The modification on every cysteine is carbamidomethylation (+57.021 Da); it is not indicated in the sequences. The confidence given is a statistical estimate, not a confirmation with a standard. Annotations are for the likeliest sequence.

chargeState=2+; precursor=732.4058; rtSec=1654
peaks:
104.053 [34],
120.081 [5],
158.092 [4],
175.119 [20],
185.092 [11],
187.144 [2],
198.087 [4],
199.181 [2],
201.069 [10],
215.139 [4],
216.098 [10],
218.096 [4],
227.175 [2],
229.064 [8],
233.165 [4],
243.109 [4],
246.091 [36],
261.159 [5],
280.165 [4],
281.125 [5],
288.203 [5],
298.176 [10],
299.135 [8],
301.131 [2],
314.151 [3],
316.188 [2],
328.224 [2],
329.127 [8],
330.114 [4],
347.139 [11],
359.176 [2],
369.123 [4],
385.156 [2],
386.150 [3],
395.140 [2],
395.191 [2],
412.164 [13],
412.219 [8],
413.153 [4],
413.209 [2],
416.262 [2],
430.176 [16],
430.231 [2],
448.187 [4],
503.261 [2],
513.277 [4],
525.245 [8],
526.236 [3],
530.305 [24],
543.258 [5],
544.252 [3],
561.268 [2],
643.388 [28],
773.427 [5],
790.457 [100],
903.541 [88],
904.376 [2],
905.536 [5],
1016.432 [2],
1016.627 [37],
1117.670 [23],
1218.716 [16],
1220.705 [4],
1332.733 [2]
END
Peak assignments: {"104.053": "M immonium", "120.081": "F immonium", "158.092": "y1-NH3", "175.119": "y1", "187.144": "internal TL-CO", "198.087": "internal NT-H2O", "199.181": "internal LI-CO", "215.139": "internal TL", "216.098": "internal NT", "218.096": "a2", "227.175": "internal LI", "229.064": "b2-NH3", "233.165": "internal IF-CO", "243.109": "internal NQ", "246.091": "b2", "261.159": "internal IF", "288.203": "y2", "298.176": "internal TTL-H2O", "316.188": "internal TTL", "328.224": "internal TLI", "329.127": "b3-H2O", "330.114": "b3-NH3", "347.139": "b3", "416.262": "y3", "430.176": "b4-H2O", "430.231": "internal NTTL", "448.187": "b4", "503.261": "internal FINQ", "513.277": "y4-NH3", "530.305": "y4", "543.258": "b5-H2O", "561.268": "b5", "643.388": "y5", "773.427": "y6-NH3", "790.457": "y6", "903.541": "y7", "1016.627": "y8", "1117.670": "y9", "1218.716": "y10"}
Putative IDs:
- MNTTLIFINQIR (high)
Mods: none | Molecular formula: C65H110N18O18S | Monoisotopic mass: 1462.7966 Da | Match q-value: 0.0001 | Protein match: Protein RecA (recA, P42445) | Position in protein: 186-197 | Taxon: Helicobacter pylori | Order not shown by the fragments: M1-N2

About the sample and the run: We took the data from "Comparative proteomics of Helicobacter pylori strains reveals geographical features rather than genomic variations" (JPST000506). Peptides were produced with trypsin as the protease.